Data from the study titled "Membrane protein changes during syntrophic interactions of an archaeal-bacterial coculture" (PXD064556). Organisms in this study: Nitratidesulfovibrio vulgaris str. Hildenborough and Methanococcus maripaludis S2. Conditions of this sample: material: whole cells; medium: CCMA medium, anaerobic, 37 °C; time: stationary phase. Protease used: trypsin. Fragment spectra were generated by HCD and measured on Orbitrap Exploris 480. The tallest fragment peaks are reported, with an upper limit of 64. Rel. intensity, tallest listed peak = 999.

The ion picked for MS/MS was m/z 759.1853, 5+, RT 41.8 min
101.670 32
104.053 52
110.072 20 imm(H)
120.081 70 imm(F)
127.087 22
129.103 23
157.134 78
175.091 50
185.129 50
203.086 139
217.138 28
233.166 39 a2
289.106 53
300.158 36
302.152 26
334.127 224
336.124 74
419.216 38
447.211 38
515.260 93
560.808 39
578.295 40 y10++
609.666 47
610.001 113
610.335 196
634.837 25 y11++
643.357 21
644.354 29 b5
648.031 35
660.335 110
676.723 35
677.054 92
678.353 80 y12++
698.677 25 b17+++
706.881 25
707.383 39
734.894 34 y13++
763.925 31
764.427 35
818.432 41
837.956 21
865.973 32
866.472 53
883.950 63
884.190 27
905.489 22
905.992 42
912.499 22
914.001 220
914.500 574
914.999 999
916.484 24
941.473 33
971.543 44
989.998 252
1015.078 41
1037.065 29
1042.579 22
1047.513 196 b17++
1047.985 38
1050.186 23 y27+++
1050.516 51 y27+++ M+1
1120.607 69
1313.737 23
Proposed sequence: FLVFHPSWNYFAHNYGLTELSIEVEGREPSPR [low]
Measured neutral mass: 3790.890 Da
Probably co-isolated: AMMIPGFLGSNIEGVLKPENR, 3+, precursor 758.40. Ions: 203.086 [b2] | 334.127 [b3] | 447.211 [b4] | 515.260 [y4] | 643.357 [y5]